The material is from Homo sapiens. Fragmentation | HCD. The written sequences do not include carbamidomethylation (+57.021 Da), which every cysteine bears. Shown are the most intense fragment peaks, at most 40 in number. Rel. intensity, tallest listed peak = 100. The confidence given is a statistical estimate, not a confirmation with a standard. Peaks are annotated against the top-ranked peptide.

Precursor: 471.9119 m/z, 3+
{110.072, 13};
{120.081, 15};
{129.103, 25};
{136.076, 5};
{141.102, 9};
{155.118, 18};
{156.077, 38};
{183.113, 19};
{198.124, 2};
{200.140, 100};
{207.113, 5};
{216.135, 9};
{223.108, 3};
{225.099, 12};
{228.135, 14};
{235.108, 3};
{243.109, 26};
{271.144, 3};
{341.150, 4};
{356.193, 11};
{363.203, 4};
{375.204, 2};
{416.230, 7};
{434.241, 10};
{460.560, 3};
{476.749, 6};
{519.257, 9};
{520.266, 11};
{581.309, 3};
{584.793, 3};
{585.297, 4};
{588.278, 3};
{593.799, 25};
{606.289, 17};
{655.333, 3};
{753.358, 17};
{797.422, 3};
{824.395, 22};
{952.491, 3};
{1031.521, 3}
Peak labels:
* 156.077 = y1
* 243.109 = y2
* 356.193 = y3
* 519.257 = y4
* 606.289 = y5
* 753.358 = y6
* 824.395 = y7
* 952.491 = y8
* 476.749 = y8++
* 520.266 = y9++
* 593.799 = y10++
* 228.135 = b2
* 375.204 = b3
* 225.099 = y2-H2O
* 588.278 = y5-H2O
* 584.793 = y10-H2O++
* 200.140 = a2
* 198.124 = int. SK-H2O
* 207.113 = int. FS-CO
* 216.135 = int. SK
* 235.108 = int. FS
* 363.203 = int. FSK
* 434.241 = int. FSKA
* 110.072 = Imm-H
* 120.081 = Imm-F
* 136.076 = Imm-Y
* 585.297 = y10-H2O++ 13C
Peptide: NIFSKAFSYLSH (99%)
Elemental formula: C67H96N16O18
Theoretical neutral mass: 1412.7089 Da
Precursor mass error: +3.5 ppm
Explained intensity: 79%
Backbone bonds with an ion: 10 of 11
Source protein: Beta,beta-carotene 15,15'-dioxygenase (BCO1, Q9HAY6)
Position in protein: 104-115
Measured neutral mass: 1412.714 Da